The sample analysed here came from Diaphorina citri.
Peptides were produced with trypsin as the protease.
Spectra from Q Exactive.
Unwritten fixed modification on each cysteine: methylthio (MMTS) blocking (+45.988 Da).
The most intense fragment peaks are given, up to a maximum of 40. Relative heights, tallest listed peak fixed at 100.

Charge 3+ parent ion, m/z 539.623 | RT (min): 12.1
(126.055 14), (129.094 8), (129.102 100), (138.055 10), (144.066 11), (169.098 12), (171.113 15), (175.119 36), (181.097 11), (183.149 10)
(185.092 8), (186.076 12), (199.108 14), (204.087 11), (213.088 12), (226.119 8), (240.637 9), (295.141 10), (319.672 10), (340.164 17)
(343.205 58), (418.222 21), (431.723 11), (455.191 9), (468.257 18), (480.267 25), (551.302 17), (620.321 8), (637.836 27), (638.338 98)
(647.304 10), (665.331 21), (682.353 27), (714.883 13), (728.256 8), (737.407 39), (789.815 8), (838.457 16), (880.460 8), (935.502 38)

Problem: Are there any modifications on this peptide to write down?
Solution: Nope.

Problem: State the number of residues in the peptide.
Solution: Residue count: 16.

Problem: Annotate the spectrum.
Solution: 169.10 (internal PA); 171.11 (internal PT-CO); 175.12 (y1); 181.10 (internal PT-H2O); 185.09 (internal DP-CO); 199.11 (internal PT); 213.09 (internal DP); 226.12 (internal PAG); 240.64 (y4^2); 319.67 (y6^2); 340.16 (internal PAGN); 343.21 (y3); 431.72 (b9-H2O^2); 468.26 (y9^2); 480.27 (y4); 551.30 (y5); 620.32 (y6-H2O); 637.84 (b13^2); 638.34 (y6); 665.33 (b7-NH3); 682.35 (b7); 737.41 (y7); 838.46 (y8); 880.46 (b9); 935.50 (y9)

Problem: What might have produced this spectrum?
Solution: KVDPAGNPTVSAHPAR
Confidence: confident
Other contenders: none